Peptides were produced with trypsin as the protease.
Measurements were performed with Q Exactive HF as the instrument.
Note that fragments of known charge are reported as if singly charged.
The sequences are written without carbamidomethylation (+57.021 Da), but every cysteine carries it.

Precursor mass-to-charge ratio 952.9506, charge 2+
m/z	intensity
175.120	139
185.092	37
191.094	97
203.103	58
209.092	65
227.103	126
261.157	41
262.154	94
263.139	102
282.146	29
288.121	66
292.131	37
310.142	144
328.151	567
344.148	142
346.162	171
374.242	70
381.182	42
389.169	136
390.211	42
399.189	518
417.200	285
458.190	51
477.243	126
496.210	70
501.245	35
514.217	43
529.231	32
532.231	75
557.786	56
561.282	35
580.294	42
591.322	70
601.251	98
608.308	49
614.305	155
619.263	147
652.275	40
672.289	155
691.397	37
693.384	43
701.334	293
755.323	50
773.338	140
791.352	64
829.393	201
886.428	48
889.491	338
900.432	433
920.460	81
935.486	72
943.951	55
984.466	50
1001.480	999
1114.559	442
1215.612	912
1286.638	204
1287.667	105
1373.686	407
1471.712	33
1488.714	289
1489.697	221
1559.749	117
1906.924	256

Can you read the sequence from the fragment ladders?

For the precursor at m/z 952.9506 in charge state 2+, the neutral mass is 1903.887 Da.

y fragments, read from the C-terminus, starting with one water and one proton (19.018):
y1 175.120: +156.102 = R
y2 262.154: +87.034 = S
y3 390.211: +128.057 = Q
y4 477.243: +87.032 = S
y5 614.305: +137.062 = H
y6 701.334: +87.029 = S
y7 829.393: +128.059 = Q
y8 900.432: +71.039 = A
y9 1001.480: +101.048 = T
y10 1114.559: +113.079 = L/I
y11 1215.612: +101.053 = T
y12 1286.638: +71.026 = A
y13 1373.686: +87.048 = S
y14 1488.714: +115.028 = D
y15 1559.749: +71.035 = A
Remainder from the last y ion to MH+: 345.14 = residues left unassigned

b-ion ladder, read starting at the N-terminus, from a single proton (1.007):
b 346.162: +345.155 = residues left unassigned
b 417.200: +71.038 = A
b 532.231: +115.031 = D
b 619.263: +87.032 = S
b 791.352: +172.089 = perhaps A + T (order unknown)

Putting the steps together: <gap 345.155>ADSATLTAQSHSQSR. This is not a full sequence. Each L may be isoleucine.

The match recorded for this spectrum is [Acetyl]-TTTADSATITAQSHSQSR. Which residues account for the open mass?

[Acetyl]-TTT weighs 345.154, for the gap of 345.155.
Its calculated mass is 1903.887 Da, and the precursor gives 1903.887.

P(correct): 0.99
Peak identities: 175.12 = y_1, 185.09 = internal TT-H2O, 203.10 = internal TT, 227.10 = b_2-H2O, 262.15 = y_2, 288.12 = internal TAD, 328.15 = b_3-H2O, 346.16 = b_3, 389.17 = internal TTAD, 390.21 = y_3, 399.19 = b_4-H2O, 417.20 = b_4, 477.24 = y_4, 501.25 = y_9^2+, 514.22 = b_5-H2O, 532.23 = b_5, 557.79 = y_10^2+, 601.25 = b_6-H2O, 608.31 = y_11^2+, 614.31 = y_5, 619.26 = b_6, 672.29 = b_7-H2O, 701.33 = y_6, 773.34 = b_8-H2O, 791.35 = b_8, 829.39 = y_7, 886.43 = b_9-H2O, 900.43 = y_8, 943.95 = p-H2O^2+, 984.47 = y_9-NH3, 1001.48 = y_9, 1114.56 = y_10, 1215.61 = y_11, 1286.64 = y_12, 1373.69 = y_13, 1488.71 = y_14, 1559.75 = y_15